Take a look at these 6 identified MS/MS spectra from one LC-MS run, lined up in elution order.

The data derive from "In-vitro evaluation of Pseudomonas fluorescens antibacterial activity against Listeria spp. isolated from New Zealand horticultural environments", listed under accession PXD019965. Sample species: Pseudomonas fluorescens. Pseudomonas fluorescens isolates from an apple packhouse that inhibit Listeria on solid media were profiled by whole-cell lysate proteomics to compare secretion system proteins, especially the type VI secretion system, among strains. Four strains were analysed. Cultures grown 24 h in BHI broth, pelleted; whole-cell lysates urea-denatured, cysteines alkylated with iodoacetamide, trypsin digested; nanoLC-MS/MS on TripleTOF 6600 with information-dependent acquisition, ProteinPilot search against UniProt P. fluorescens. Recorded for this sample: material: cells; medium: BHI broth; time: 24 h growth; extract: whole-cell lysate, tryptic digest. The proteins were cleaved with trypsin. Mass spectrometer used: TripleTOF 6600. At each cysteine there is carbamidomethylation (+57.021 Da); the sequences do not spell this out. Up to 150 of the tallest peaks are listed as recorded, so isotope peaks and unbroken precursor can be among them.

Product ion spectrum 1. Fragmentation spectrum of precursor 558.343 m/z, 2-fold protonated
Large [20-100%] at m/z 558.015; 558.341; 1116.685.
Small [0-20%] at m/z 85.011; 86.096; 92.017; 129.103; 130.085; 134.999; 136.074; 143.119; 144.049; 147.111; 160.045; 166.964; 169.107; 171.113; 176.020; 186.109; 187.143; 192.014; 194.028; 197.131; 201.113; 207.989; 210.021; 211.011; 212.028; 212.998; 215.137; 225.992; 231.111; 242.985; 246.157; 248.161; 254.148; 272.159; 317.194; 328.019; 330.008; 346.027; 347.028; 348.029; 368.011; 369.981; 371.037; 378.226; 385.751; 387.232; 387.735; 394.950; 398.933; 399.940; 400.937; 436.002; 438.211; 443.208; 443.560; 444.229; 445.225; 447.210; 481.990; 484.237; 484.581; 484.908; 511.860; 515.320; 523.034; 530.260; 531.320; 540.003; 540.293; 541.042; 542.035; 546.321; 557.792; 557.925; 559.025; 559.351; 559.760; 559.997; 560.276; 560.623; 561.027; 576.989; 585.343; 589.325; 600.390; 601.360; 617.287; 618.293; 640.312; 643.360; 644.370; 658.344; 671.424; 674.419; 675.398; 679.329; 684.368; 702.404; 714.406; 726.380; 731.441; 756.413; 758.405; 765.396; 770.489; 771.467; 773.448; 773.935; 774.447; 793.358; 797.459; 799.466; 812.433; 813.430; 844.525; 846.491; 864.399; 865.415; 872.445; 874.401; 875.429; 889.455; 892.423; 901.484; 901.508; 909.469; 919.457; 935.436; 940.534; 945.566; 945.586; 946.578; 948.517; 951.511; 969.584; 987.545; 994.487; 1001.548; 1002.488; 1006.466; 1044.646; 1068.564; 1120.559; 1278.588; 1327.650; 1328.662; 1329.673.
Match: AVTIGKGIGATK [highly likely, 90%]
Mods: none; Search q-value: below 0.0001
Marked peaks: 147.111 y1 | 248.161 y2 | 546.321 y6 | 674.419 y7 | 731.441 y8 | 844.525 y9 | 945.566 y10 | 1044.646 y11 | 171.113 b2 | 272.159 b3 | 969.584 b11 | 129.103 y1-H2O | 130.085 y1-NH3 | 714.406 y8-NH3 | 254.148 b3-H2O | 143.119 a2 | 558.341 precursor++ | 86.096 immonium L/I

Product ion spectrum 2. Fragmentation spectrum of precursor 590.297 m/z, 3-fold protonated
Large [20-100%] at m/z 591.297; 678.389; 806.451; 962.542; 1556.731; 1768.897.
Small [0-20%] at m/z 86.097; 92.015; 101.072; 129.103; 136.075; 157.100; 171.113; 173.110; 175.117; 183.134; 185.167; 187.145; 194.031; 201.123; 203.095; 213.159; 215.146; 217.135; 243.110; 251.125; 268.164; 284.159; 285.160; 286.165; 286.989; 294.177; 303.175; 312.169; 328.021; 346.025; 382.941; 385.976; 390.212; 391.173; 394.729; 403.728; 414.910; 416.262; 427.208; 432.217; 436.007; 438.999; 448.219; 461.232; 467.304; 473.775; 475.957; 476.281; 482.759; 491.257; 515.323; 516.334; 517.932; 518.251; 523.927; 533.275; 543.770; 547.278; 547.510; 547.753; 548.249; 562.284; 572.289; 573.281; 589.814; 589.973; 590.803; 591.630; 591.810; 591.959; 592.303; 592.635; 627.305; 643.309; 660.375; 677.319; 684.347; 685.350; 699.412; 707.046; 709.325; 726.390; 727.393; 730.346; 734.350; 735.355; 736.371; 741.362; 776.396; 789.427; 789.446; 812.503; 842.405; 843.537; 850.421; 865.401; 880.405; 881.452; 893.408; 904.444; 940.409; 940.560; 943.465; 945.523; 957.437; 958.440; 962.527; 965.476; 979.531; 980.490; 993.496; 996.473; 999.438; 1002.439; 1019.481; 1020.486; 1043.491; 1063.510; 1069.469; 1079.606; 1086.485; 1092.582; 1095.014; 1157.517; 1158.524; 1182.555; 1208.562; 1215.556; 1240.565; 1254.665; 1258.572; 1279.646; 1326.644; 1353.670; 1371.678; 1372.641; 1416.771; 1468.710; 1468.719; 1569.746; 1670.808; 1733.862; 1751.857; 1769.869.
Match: LVTELGHDQVDATGGTR [highly likely, 90%] or VTTPITAQDTGGSLHDR [less likely, 5%]
Another sequence also explains some of the peaks.
Mods: none; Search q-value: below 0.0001
Marked peaks under the best match: 175.117 y1 | 390.212 y4 | 491.257 y5 | 562.284 y6 | 677.319 y7 | 776.396 y8 | 904.444 y9 | 1019.481 y10 | 1326.644 y13 | 1556.731 y15 | 213.159 b2 | 993.496 b9 | 1092.582 b10 | 1002.439 y10-NH3 | 185.167 a2 | 86.097 immonium L/I | 101.072 immonium Q | 1020.486 y10 13C
Probable co-eluting peptide: VTTPITAEDTGGSLHDR, 3+, precursor 590.63. Ions: 201.123 b2 | 741.362 y7 | 842.405 y8 | 957.437 y9 | 1086.485 y10 | 1157.517 y11 | 1258.572 y12 | 1468.710 y14 | 1569.746 y15

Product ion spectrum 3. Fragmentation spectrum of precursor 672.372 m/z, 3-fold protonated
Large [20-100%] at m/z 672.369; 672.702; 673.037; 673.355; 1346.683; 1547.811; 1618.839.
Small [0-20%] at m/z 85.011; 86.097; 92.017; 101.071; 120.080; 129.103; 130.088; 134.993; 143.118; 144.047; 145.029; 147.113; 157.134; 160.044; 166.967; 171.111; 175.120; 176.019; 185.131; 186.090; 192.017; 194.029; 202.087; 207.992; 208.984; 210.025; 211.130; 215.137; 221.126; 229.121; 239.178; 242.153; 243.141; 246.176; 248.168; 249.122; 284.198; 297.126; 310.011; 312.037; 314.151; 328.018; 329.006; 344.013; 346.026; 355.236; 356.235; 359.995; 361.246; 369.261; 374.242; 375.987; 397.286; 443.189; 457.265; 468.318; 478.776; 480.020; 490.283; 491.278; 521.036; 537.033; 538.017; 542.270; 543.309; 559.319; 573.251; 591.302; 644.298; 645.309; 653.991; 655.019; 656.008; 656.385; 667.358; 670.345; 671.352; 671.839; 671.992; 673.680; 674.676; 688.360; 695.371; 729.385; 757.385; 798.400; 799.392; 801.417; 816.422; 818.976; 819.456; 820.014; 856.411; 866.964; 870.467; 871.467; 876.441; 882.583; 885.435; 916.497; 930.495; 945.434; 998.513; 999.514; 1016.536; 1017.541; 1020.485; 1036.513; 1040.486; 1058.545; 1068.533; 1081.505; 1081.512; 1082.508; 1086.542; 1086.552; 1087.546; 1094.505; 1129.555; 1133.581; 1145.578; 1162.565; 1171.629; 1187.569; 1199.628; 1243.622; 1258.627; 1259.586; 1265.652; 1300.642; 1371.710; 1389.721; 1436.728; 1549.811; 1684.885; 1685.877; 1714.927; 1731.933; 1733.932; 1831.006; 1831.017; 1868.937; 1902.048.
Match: IAVIAGTGANSTREAIELTK [highly likely, 90%]
Mods: none; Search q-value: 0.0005
Marked peaks: 147.113 y1 | 361.246 y3 | 490.283 y4 | 1389.721 y13 | 695.371 y13++ | 1547.811 y15 | 1618.839 y16 | 1731.933 y17 | 1831.006 y18 | 1902.048 y19 | 185.131 b2 | 284.198 b3 | 397.286 b4 | 468.318 b5 | 129.103 y1-H2O | 130.088 y1-NH3 | 1371.710 y13-H2O | 801.417 y16-NH3++ | 1714.927 y17-NH3 | 157.134 a2 | 355.236 AVIA internal | 457.265 IELT internal | 86.097 immonium L/I

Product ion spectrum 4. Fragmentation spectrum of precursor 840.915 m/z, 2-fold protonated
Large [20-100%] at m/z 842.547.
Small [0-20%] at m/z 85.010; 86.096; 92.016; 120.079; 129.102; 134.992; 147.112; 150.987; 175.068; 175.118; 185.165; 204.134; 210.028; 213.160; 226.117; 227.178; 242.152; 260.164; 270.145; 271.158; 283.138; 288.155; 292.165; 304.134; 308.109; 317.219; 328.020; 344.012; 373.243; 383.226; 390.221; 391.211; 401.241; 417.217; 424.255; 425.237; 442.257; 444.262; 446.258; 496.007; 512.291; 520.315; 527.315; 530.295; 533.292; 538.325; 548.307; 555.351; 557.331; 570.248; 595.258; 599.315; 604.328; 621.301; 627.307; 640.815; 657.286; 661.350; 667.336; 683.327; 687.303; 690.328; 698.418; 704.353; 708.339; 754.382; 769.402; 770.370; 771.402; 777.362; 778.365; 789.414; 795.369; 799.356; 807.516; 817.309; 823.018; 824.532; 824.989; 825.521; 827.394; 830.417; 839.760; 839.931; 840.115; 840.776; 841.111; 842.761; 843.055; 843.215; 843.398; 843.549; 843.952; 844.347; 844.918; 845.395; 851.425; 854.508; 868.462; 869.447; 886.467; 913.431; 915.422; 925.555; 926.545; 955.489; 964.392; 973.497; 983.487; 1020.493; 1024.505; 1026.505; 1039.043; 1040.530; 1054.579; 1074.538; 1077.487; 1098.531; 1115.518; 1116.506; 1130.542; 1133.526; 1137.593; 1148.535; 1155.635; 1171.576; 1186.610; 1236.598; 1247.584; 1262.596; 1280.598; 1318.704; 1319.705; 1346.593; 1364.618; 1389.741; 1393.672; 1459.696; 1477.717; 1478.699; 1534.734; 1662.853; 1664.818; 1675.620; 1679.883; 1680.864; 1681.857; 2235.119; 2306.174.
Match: SSIIFCSPQGASELGK [highly likely, 90%]
Mods: only the fixed ones; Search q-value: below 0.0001
Marked peaks: 147.112 y1 | 204.134 y2 | 317.219 y3 | 446.258 y4 | 533.292 y5 | 604.328 y6 | 661.350 y7 | 789.414 y8 | 886.467 y9 | 973.497 y10 | 1133.526 y11 | 1280.598 y12 | 1393.672 y13 | 175.068 b2 | 288.155 b3 | 401.241 b4 | 548.307 b5 | 708.339 b6 | 795.369 b7 | 1020.493 b9 | 1077.487 b10 | 1148.535 b11 | 1364.618 b13 | 1477.717 b14 | 1534.734 b15 | 129.102 y1-H2O | 771.402 y8-H2O | 868.462 y9-H2O | 869.447 y9-NH3 | 955.489 y10-H2O | 1115.518 y11-H2O | 1116.506 y11-NH3 | 1262.596 y12-H2O | 270.145 b3-H2O | 383.226 b4-H2O | 530.295 b5-H2O | 690.328 b6-H2O | 777.362 b7-H2O | 1130.542 b11-H2O | 1346.593 b13-H2O | 1459.696 b14-H2O | 260.164 a3 | 373.243 a4 | 520.315 a5 | 283.138 PQG internal | 570.248 PQGASE internal | 86.096 immonium L/I | 120.079 immonium F | 778.365 b7-H2O 13C

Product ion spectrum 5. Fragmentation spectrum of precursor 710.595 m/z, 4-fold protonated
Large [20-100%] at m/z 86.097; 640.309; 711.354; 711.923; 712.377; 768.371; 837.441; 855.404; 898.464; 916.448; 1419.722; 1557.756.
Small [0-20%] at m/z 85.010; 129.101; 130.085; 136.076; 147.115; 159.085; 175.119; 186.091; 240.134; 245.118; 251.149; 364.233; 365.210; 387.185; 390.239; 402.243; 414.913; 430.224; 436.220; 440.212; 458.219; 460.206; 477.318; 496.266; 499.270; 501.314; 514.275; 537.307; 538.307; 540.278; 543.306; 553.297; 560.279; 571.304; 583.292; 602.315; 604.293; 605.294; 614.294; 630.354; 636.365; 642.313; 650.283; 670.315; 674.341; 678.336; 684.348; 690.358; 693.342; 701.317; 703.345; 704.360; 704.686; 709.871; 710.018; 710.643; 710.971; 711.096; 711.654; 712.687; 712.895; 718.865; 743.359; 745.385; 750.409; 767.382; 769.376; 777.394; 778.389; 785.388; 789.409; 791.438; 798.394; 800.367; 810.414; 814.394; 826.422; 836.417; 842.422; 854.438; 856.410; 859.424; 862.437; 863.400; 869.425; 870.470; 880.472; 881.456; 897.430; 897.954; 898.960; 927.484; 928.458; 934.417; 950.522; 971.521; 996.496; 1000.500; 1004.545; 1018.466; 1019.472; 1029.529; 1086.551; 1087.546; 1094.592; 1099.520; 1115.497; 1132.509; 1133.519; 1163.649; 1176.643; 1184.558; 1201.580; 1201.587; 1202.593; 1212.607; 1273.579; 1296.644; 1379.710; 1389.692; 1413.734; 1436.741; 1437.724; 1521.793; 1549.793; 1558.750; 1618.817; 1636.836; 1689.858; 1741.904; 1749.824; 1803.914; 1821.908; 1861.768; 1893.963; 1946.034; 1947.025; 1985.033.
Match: LHLIANEKAEMEGISANYSGAGFTGMK [almost certain, 99%]
Mods: none; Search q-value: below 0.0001
Marked peaks: 147.115 y1 | 436.220 y4 | 583.292 y5 | 640.309 y6 | 768.371 y8 | 855.404 y9 | 1018.466 y10 | 1132.509 y11 | 251.149 b2 | 364.233 b3 | 477.318 b4 | 791.438 b7 | 1379.710 b12 | 690.358 b12++ | 1436.741 b13 | 718.865 b13++ | 1549.793 b14 | 1636.836 b15 | 854.438 b16++ | 1821.908 b17 | 129.101 y1-H2O | 130.085 y1-NH3 | 693.342 y7-H2O | 1115.497 y11-NH3 | 1618.817 b15-H2O | 810.414 b15-NH3++ | 1689.858 b16-H2O | 1803.914 b17-H2O | 387.185 EGIS internal | 86.097 immonium L/I | 136.076 immonium Y | 769.376 y8 13C | 856.410 y9 13C | 1019.472 y10 13C | 1133.519 y11 13C

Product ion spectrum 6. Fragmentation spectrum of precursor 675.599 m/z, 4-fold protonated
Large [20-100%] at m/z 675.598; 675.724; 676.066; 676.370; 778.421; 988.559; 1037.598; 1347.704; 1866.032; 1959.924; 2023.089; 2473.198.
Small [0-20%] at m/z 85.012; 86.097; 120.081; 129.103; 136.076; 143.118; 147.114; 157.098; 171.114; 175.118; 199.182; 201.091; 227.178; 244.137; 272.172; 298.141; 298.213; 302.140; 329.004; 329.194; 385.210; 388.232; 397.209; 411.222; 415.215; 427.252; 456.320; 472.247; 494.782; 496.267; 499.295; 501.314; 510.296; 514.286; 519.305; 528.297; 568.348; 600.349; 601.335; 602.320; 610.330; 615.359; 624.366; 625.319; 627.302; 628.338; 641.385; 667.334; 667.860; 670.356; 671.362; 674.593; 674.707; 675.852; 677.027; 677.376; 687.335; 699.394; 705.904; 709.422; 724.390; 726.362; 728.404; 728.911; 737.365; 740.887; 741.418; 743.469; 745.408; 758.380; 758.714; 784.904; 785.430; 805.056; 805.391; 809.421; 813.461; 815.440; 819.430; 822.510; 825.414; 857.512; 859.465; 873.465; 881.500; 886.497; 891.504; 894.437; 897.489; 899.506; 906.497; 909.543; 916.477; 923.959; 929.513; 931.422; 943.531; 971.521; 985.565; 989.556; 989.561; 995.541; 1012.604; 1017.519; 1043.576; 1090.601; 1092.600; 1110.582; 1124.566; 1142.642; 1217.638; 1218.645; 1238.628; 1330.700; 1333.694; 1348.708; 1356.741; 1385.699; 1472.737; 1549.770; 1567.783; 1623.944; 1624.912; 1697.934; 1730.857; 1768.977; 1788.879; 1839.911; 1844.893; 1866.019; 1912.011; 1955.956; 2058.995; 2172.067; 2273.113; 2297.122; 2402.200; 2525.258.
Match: LLAETLVDGGYSFDQFKSQKAEPR [almost certain, 99%]
Mods: none; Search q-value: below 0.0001
Marked peaks: 175.118 y1 | 272.172 y2 | 472.247 y4 | 600.349 y5 | 728.404 y6 | 815.440 y7 | 943.531 y8 | 1090.601 y9 | 1218.645 y10 | 1333.694 y11 | 667.334 y11++ | 740.887 y12++ | 1567.783 y13 | 1730.857 y14 | 894.437 y15++ | 1844.893 y16 | 1959.924 y17 | 2058.995 y18 | 2172.067 y19 | 2273.113 y20 | 758.380 y20+++ | 2402.200 y21 | 2473.198 y22 | 227.178 b2 | 298.213 b3 | 427.252 b4 | 528.297 b5 | 641.385 b6 | 2525.258 b23 | 1549.770 y13-H2O | 510.296 b5-H2O | 199.182 a2 | 675.598 precursor++++ | 298.141 AEP internal | 385.210 LVDG internal | 86.097 immonium L/I | 120.081 immonium F | 136.076 immonium Y | 675.852 precursor++++ 13C | 758.714 y20+++ 13C